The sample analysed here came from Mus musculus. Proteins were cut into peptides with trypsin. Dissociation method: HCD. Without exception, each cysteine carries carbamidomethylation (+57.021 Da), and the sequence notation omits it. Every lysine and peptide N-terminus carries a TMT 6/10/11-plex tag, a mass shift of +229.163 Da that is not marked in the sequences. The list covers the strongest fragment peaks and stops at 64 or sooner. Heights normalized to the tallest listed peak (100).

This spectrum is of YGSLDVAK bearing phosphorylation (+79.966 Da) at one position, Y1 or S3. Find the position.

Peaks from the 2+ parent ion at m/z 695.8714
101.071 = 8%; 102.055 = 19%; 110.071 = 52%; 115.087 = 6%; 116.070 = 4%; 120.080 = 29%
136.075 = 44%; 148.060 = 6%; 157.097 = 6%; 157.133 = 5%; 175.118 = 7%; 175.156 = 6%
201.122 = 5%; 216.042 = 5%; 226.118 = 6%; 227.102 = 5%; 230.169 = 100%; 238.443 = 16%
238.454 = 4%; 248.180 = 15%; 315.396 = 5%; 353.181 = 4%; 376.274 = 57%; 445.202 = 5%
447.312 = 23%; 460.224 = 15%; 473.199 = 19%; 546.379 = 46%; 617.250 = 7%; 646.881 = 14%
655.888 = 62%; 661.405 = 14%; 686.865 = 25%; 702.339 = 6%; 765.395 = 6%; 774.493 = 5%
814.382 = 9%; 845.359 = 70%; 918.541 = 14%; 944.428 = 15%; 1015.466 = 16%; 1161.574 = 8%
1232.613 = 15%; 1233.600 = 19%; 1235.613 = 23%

It is Y1, and not S3, that fits b1 at 473.199 and y7 at 918.541. The position is Y1, as in Y(+79.97)GSLDVAK.

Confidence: secure
Matched peaks: tag ion (230.169), b5 (845.359), y1 (376.274), y3 (546.379), imm Y (136.075), precursor-H2O²⁺ (686.865), y2 (447.312), b1 (473.199), b7 (1015.466), b6 (944.428), precursor-H3PO4²⁺ (646.881), y7 (918.541), y4 (661.405), b3 (617.250), int SL (201.122), a1 (445.202), y5 (774.493), imm Y(ph) (216.042)